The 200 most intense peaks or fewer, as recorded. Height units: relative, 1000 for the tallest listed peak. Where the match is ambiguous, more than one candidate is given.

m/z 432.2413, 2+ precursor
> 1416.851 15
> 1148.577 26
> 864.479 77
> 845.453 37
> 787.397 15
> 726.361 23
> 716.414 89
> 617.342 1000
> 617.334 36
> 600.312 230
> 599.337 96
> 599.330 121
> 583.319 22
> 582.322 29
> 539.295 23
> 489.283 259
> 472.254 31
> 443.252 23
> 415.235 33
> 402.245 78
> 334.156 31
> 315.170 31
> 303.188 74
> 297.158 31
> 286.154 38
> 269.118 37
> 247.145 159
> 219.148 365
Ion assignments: y3 +VQR = 402.245, y4 +S = 489.283, y5 +Q = 617.334, y6 +V = 716.414, b2 +FV = 247.145, y2-NH3 = 286.154, y4-NH3 = 472.254, y5-H2O = 599.330, y5-NH3 = 600.312, a2 = 219.148, int VQS-H2O = 297.158, int VQS = 315.170
Call: FVQSVQR (0.99)
Matched intensity: 48% | Bond coverage: 4 of 6 | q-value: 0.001 | Source protein: Baculoviral IAP repeat-containing protein 5.1-B (birc5.1-b, Q4R1J6) | Location: 8-14 | Protein's organism: Xenopus laevis | Precursor neutral mass: 862.468 Da | Residues the ladder does not order: V5-R7

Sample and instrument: Material from Xenopus laevis was analysed. Recorded for this sample: material: chromatin immunoprecipitate from sperm nuclei replicated in egg extract; extract: formaldehyde cross-linked chromatin immunoprecipitation, in-gel tryptic digest. Digestion enzyme: trypsin. Acquisition instrument: TripleTOF 4600.